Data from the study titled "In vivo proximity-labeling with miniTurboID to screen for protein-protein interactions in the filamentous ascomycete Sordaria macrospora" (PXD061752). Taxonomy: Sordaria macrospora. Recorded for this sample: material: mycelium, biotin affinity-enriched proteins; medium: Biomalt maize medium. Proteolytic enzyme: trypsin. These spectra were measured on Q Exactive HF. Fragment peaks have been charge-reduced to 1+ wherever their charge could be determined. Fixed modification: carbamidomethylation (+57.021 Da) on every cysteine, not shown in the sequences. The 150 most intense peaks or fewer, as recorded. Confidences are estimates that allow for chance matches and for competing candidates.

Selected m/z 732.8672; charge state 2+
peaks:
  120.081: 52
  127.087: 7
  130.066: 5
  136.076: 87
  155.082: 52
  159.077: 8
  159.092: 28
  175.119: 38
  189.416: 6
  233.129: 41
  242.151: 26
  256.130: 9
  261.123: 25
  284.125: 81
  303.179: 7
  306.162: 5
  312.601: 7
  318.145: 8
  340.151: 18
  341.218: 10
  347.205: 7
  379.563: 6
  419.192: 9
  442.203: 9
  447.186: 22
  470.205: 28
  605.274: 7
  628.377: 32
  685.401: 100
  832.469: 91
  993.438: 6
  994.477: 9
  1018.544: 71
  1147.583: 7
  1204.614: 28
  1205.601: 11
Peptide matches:
- YPGEWFGPLATAR | 99%
PTMs: none | Formula: C70H97N17O18 | Theoretical neutral mass: 1463.7197 Da | Bonds covered: 8 of 12 | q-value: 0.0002 | Protein match: Cysteine protease (SMACR_08321, A0A8S8ZN70) | Order not fixed by the main ion series: Y1-P2, P8-A10, T11-A12
Peak labels: y(7) (685.401), y(8) (832.469), imm. Y (136.076), internal-PGE (284.125), y(9) (1018.544), imm. F (120.081), internal-PG (155.082), a(2) (233.129), y(1) (175.119), y(6) (628.377), internal-PGEW (470.205), imm. W (159.092), y(11) (1204.614), b(2) (261.123), b(4) (447.186), a(4) (419.192), b(3) (318.145), y(3) (347.205), internal-PG-28 (127.087), y(10) (1147.583)